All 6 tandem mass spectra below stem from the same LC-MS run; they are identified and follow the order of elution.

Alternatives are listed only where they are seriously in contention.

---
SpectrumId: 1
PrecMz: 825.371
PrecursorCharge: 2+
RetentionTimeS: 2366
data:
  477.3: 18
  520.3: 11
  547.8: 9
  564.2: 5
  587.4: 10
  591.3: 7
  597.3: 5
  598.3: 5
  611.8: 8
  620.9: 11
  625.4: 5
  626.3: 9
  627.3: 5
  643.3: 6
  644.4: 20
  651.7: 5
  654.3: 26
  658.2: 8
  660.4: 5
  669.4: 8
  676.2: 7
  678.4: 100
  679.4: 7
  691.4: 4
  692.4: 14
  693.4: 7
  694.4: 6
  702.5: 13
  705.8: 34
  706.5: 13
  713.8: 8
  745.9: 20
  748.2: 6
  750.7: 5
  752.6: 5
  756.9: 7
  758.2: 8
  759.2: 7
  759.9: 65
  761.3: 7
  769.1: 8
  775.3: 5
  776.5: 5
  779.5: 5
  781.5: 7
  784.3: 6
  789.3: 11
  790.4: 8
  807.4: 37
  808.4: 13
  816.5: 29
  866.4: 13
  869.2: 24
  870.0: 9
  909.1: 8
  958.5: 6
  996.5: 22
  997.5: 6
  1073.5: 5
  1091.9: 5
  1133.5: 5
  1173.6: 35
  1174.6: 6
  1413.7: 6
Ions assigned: y(6) (784.3), y(8) (996.5), y(9) (1133.5), y(12)^2+ (756.9), b(5) (654.3), b(7) (866.4), b(10)^2+ (620.9), b(11)^2+ (678.4), b(12)^2+ (759.9), a(5) (626.3), p-H2O^2+ (816.5), y(8) isotope (997.5)
Peptide call: HLEHHPN[+0.9840]C[+57.0215]TLDYL (prob. 98%)
Cleavages seen: 7 of 12
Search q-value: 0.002

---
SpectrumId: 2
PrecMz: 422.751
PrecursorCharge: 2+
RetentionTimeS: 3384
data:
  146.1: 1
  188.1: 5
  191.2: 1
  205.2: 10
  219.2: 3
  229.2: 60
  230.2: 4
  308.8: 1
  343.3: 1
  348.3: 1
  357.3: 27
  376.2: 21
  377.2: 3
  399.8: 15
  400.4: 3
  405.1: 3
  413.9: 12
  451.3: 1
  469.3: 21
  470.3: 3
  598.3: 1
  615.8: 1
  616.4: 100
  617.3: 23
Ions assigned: y(2) (229.2), y(3) (376.2), b(5) (469.3), b(6) (616.4), b(7)^2+ (357.3), p-H2O^2+ (413.9), y(3) isotope (377.2), b(5) isotope (470.3), b(6) isotope (617.3)
Peptide call: KGPSVFPL (prob. 85%); something unlisted (prob. 15%)
Cleavages seen: 3 of 7
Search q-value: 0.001
Peptide ends: one end was not made by the enzyme

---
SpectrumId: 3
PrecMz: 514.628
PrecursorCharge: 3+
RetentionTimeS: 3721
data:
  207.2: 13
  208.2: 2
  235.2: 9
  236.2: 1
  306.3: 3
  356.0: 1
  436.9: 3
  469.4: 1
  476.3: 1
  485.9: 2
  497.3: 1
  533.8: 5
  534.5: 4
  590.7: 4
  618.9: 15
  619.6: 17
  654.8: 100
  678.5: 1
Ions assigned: y(10)^2+ (533.8), y(11)^2+ (590.7), y(12)^2+ (618.9), y(13)^2+ (654.8), y(13)^3+ (436.9), b(2) (235.2), b(3) (306.3), a(2) (207.2)
Peptide call: SFAGLEQVPKGLPAK (prob. 90%)
Cleavages seen: 4 of 14
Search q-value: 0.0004
Peptide ends: one end was not made by the enzyme

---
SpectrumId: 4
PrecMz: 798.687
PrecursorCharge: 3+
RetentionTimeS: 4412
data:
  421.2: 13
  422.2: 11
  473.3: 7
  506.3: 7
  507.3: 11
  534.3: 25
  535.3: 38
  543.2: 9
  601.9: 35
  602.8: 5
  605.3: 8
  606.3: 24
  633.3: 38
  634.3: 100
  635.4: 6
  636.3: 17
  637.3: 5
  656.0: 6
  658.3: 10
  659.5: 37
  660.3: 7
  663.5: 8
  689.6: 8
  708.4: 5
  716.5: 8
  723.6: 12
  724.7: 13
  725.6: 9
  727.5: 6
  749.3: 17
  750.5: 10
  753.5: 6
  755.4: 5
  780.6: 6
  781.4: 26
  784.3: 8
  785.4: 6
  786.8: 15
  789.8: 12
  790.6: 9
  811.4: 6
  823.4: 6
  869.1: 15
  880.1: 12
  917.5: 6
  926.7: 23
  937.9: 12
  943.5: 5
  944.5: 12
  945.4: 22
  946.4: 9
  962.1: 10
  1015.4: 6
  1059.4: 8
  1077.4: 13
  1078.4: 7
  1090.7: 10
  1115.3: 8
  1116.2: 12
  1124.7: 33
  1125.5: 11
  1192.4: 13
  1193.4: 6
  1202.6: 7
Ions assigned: y(6) (749.3), y(8) (945.4), y(8)^2+ (473.3), y(10) (1202.6), y(10)^2+ (601.9), y(11)^2+ (659.5), y(12)^2+ (723.6), y(15)^2+ (869.1), y(16)^2+ (926.7), y(17)^2+ (962.1), b(5) (543.2), b(6) (658.3), b(10) (1077.4), b(11) (1192.4), b(15)^2+ (823.4), b(16)^2+ (880.1), b(18)^2+ (1015.4), b(20)^2+ (1124.7), y(16)-H2O^2+ (917.5), b(8)-H2O (784.3), y(5) or b(12)-H2O^2+ (636.3), y(6) isotope (750.5), y(8) isotope (946.4), b(10) isotope (1078.4), b(11) isotope (1193.4)
Peptide call: SQQQADGSFQDPC[+57.0215]PVLDRSMQ (prob. 99%)
Cleavages seen: 11 of 20
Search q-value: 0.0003
Peptide ends: one end was not made by the enzyme

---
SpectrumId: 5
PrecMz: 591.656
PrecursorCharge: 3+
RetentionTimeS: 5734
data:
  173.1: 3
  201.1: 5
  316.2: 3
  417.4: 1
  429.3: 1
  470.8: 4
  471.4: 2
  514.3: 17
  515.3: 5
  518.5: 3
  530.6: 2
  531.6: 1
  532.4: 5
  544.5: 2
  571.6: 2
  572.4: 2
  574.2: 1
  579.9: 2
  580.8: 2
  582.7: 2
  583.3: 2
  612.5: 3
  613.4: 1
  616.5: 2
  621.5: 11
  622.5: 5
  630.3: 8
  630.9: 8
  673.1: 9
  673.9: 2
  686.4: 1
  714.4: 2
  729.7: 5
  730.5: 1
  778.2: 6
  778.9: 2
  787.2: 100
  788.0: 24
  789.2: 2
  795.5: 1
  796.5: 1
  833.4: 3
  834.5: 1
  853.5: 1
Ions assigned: y(4) (514.3), y(8)^2+ (470.8), y(11)^2+ (673.1), y(12)^2+ (729.7), y(13)^2+ (787.2), b(2) (201.1), b(3) (316.2), b(7) (833.4), b(9)^2+ (530.6), b(11)^2+ (630.3), b(11)-H2O^2+ (621.5), a(2) (173.1), y(4) isotope (515.3), b(7) isotope (834.5)
Peptide call: TVN[+0.9840]LTRFPETVPREL (prob. 99%)
Cleavages seen: 6 of 14
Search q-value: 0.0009

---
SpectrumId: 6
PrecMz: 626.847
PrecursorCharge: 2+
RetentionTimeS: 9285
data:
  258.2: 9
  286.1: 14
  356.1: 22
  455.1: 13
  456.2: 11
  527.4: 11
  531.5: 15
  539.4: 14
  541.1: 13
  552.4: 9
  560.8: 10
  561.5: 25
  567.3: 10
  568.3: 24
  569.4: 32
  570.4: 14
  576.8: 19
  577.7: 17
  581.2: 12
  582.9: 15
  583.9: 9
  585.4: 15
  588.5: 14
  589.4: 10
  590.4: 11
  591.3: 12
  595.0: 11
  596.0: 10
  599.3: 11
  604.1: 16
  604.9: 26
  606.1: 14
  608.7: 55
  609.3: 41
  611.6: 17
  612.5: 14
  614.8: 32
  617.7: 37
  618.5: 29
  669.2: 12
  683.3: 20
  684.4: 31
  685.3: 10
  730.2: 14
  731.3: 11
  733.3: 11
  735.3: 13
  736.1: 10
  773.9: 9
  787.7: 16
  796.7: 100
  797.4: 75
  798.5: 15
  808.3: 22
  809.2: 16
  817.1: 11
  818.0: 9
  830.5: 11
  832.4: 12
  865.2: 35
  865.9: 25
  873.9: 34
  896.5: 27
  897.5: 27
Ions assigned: y(3) (356.1), y(4) (455.1), y(5) (568.3), y(6) (683.3), b(5) (569.4), b(6) (684.4), b(8) (896.5), b(5)-NH3 (552.4), p-H2O^2+ (617.7), b(5) isotope (570.4), b(6) isotope (685.3)
Peptide call: IQTLLDIVSSY as its M+1 isotope (prob. 99%)
Cleavages seen: 4 of 10
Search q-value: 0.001

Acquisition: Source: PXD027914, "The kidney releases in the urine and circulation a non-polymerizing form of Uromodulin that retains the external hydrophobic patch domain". Material from Homo sapiens was analysed. Sample details: method: Orbitrap Fusion Lumos, chymotrypsin digest, CID. Protein cleavage by chymotrypsin. MS2 fragmentation method: CID. Fragments were measured at unit resolution, so match them within 0.5 m/z.